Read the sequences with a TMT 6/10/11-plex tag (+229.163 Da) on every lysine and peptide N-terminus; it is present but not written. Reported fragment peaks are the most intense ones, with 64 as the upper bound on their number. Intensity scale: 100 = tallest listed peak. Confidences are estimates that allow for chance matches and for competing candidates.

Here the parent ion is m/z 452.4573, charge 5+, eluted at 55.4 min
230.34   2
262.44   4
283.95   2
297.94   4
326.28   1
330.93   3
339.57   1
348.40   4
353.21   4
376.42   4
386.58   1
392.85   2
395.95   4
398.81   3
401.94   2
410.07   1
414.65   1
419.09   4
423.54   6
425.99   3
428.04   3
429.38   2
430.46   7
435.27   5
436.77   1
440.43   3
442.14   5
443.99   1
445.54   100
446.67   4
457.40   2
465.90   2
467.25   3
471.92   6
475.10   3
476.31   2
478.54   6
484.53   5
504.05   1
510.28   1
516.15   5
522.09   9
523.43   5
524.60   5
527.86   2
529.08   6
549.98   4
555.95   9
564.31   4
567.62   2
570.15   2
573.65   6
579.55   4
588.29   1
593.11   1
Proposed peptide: VGAHTLGTVHTHSAHFK
ID confidence: almost certain, 98%
Intensity explained: 11%; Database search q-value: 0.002; Stretches of unproven order: V1-A3, L6-H15
Assigned peaks: y1 at 376.42, y2 at 523.43, y12(3+) at 522.09, y13(3+) at 555.95, b3 at 457.40

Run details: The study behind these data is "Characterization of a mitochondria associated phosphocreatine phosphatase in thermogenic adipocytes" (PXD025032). The biological source of the sample is Mus musculus. The protease here was trypsin. Spectra were acquired by CID fragmentation; the instrument was Orbitrap Fusion Lumos. The fragment scans are low resolution (about ±0.5 m/z).